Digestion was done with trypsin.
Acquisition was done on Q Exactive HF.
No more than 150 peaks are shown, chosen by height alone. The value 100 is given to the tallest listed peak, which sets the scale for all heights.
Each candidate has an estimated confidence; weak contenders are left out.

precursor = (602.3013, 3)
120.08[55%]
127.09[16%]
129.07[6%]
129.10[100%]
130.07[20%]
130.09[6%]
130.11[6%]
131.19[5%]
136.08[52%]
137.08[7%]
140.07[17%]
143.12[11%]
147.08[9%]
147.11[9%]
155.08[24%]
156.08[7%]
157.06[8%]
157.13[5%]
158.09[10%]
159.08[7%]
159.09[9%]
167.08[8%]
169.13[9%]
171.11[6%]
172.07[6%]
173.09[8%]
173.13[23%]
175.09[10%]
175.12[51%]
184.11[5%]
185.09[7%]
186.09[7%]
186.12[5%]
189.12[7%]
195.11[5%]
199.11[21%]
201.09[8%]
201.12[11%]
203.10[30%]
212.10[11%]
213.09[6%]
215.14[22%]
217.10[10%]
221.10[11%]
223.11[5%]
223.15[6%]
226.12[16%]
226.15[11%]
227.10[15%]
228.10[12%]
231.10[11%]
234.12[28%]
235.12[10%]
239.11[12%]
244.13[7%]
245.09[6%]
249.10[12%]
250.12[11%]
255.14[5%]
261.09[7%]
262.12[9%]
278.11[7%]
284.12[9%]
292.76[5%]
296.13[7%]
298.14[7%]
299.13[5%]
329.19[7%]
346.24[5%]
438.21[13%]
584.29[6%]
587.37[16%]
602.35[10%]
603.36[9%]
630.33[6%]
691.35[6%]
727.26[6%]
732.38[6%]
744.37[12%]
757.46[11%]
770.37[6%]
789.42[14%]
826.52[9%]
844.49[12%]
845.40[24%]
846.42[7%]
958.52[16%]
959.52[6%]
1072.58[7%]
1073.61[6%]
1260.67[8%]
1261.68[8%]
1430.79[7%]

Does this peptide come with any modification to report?
No reportable modification.

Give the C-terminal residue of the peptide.
Arginine, R.

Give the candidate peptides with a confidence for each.
NFGPESTNNSGIANKVR (prob. 99%)

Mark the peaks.
120.08: imm F
158.09: y1-NH3
175.12: y1
234.12: a2
245.09: b2-NH3
262.12: b2
284.12: internal-GPE
587.37: y5
757.46: y7
844.49: y8
958.52: y9
959.52: y9 isotope
1072.58: y10
1260.67: y12
1261.68: y12 isotope